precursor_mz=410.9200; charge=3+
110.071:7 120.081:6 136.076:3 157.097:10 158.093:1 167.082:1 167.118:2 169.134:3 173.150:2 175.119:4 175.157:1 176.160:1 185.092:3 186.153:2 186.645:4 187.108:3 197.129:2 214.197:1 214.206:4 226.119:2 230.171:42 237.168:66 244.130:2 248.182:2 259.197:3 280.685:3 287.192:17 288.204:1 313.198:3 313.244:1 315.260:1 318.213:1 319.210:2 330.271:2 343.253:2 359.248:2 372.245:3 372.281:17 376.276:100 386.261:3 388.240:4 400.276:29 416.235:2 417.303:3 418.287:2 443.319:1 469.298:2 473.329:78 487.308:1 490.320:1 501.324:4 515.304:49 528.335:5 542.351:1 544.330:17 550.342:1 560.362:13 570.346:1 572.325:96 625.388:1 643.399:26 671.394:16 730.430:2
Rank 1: [+229.1629]-GIN[+0.9840]GVSPK[+229.1629]
Probability: 0.99
Not ruled out: none
Mods: a TMT 6/10/11-plex tag on the N-terminus, deamidation on N3 and a TMT 6/10/11-plex tag on K8; Monoisotopic mass: 1229.7385 Da; Explained intensity: 86%; Cleavages seen: 7 of 7; Protein match: Large ribosomal subunit protein uL30 (RPL7, P18124); Position in protein: 97-104; Measured neutral mass: 1229.738 Da
Peak assignments:
- 157.10: int(GV)
- 167.08: int(SP-H2O)
- 185.09: int(SP)
- 187.11: int(VS)
- 226.12: int(GVS-H2O)
- 230.17: tag ion
- 237.17: y2++
- 244.13: int(GVS)
- 259.20: a1
- 280.69: y3++
- 287.19: b1
- 359.25: y1-NH3
- 372.28: a2
- 376.28: y1
- 400.28: b2
- 473.33: y2
- 487.31: a3
- 515.30: b3
- 542.35: y3-H2O
- 544.33: a4
- 560.36: y3
- 572.33: b4
- 643.40: a5
- 671.39: b5

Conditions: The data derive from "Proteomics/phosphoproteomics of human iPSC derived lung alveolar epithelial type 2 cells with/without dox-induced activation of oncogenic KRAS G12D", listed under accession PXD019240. Material from Homo sapiens was analysed. The sample: strain: iPSC line with NKX2-1 GFP and SFTPC tdTomato reporters; material: iPSC-derived alveolar epithelial type 2 cells; genotype: doxycycline-inducible KRAS G12D in AAVS1; extract: whole proteome; tmt mix: doxycycline vs vehicle. Protein digestion was performed with trypsin. Instrument: Q Exactive HF-X. Charge deconvolution was applied to those fragments whose charge was readable.